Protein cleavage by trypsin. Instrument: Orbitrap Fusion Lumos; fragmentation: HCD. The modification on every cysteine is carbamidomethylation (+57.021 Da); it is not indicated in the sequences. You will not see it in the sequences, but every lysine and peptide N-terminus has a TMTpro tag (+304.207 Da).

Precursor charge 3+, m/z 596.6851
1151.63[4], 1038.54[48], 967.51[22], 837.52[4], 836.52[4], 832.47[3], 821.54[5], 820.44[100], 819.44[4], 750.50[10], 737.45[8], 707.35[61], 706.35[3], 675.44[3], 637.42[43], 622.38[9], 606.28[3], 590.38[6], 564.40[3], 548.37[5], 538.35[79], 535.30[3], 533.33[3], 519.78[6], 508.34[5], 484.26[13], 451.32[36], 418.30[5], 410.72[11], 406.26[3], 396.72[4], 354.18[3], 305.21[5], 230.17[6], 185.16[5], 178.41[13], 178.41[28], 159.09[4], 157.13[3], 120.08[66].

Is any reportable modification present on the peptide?
No reportable modification.

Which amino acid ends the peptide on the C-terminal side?
Lysine, symbol K.

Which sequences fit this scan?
{"TEGDIFAIVSK": "99%"}

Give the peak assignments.
820.44 b5, 538.35 y2, 120.08 imm F, 707.35 b4, 1038.54 b7, 637.42 y3, 451.32 y1, 967.51 b6, 750.50 y4, 821.54 y5, 305.21 whole tag, 1151.63 b8, 406.26 b1, 535.30 b2

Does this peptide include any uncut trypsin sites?
The peptide contains none.

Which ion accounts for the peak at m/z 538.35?
The ion observed at m/z 538.35 is y2. It represents the last 2 residues (SK), charge 1+.